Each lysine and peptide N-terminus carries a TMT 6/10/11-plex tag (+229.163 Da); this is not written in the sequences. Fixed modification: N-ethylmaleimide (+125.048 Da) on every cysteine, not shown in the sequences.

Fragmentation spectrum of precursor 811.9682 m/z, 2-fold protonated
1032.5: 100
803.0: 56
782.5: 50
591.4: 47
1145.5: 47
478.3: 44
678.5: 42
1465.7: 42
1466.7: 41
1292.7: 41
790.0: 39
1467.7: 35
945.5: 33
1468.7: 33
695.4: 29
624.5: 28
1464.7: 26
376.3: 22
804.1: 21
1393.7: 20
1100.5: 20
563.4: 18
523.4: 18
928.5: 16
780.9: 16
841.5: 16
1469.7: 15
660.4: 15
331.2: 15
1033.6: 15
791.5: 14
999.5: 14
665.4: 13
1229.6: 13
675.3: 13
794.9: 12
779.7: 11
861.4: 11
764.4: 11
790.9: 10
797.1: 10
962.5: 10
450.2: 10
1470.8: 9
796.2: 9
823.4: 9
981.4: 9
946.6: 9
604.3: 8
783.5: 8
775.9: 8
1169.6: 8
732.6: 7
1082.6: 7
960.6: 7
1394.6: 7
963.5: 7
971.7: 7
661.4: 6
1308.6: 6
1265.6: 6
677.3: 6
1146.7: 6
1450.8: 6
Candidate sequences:
- TFISYSATFK | 0.99
Intensity explained: 61%
Bond coverage: 9 of 9
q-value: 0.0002
Protein: Ferroptosis suppressor protein 1 (Aifm2, Q8BUE4)
Protein positions: 65-74
Species: Mus musculus
Neutral mass: 1621.922 Da
Order taken from the database: none
Fragment ions: 376.3: y(1) +K; 523.4: y(2) +F; 624.5: y(3) +T; 695.4: y(4) +A; 782.5: y(5) +S; 945.5: y(6) +Y; 1032.5: y(7) +S; 1145.5: y(8) +I; 1292.7: y(9) +F; 331.2: b(1) +T; 478.3: b(2) +F; 591.4: b(3) +I; 678.5: b(4) +S; 841.5: b(5) +Y; 928.5: b(6) +S; 999.5: b(7) +A; 1100.5: b(8) +T; 677.3: y(4)-H2O; 764.4: y(5)-H2O; 660.4: b(4)-H2O; 823.4: b(5)-H2O; 981.4: b(7)-H2O; 1082.6: b(8)-H2O; 1229.6: b(9)-H2O; 450.2: a(2); 563.4: a(3); 803.0: parent-H2O++; 661.4: b(4)-H2O iso1; 783.5: y(5) iso1; 946.6: y(6) iso1; 1033.6: y(7) iso1; 1146.7: y(8) iso1

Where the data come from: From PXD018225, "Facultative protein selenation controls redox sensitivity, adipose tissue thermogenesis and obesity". This one is from Mus musculus. The proteins were cleaved with trypsin. The instrument in this experiment was LTQ Orbitrap Velos; ions were fragmented by CID. Fragment tolerance: 0.5 m/z.